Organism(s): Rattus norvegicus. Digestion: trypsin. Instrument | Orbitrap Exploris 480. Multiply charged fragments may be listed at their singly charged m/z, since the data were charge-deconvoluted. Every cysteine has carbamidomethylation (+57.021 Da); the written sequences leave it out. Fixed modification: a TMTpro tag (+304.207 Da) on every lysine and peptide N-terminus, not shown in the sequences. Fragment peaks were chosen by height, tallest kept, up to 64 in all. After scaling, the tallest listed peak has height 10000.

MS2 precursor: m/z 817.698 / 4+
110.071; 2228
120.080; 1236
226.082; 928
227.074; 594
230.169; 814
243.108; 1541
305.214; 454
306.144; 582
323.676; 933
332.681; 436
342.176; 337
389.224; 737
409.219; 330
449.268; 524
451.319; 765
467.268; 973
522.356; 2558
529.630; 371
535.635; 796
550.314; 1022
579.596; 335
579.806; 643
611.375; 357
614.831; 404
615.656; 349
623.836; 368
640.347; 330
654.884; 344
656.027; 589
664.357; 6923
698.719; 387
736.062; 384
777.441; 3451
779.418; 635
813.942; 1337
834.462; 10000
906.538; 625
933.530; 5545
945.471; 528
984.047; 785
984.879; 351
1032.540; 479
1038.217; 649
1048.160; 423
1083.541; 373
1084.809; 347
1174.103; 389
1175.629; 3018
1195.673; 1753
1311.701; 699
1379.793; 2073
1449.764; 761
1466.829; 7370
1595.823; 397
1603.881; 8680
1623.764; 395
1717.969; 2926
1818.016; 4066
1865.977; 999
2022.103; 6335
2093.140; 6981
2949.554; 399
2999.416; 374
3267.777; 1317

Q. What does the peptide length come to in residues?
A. 26 residues.

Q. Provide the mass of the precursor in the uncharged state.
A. It is 3266.763 Da, since (m/z − 1.00728) × 4 gives that value.

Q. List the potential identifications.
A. GSTNLGVNQAGFTLHSAIYAARPDAK - 99%

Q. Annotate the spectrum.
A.
imm H: 110.071
imm F: 120.080
NQ internal: 243.108
intact tag: 305.214
GFT internal: 306.144
VNQ internal: 342.176
LHSA internal: 409.219
b2: 449.268
y1: 451.319
y2: 522.356
b3: 550.314
y9(2+): 654.884
b4: 664.357
b5: 777.441
b6: 834.462
b7: 933.530
b9: 1175.629
y8: 1195.673
y10: 1379.793
y11: 1466.829
y12: 1603.881
y14: 1818.016
y16: 2022.103
y17: 2093.140
precursor: 3267.777

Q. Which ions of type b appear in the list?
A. b2, b3, b4, b5, b6, b7 and b9.